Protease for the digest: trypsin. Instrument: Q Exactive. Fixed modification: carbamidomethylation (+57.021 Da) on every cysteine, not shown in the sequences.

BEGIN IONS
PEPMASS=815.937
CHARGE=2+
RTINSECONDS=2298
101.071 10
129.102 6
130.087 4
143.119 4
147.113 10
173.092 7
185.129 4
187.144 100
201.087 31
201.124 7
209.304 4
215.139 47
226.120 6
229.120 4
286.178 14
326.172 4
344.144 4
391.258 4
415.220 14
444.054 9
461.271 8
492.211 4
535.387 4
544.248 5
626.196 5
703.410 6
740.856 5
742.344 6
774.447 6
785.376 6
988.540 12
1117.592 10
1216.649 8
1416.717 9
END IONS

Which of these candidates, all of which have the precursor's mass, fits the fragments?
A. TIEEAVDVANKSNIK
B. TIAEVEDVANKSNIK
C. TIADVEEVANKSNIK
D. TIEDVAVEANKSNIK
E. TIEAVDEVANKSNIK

B; TIAEVEDVANKSNIK. Series b and y, matched ions: 7 for A, 11 for B, 7 for C, 6 for D and 9 for E.

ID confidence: 0.99
Fragment matches:
129.102: y1-H2O
130.087: y1-NH3
147.113: y1
173.092: internal AE-CO
185.129: internal IA
187.144: a2
201.087: internal AE
201.124: internal EV-CO
215.139: b2
229.120: internal EV
286.178: b3
344.144: internal VED
415.220: b4
461.271: y4
703.410: y6
774.447: y7
988.540: y9
1117.592: y10
1216.649: y11
1416.717: y13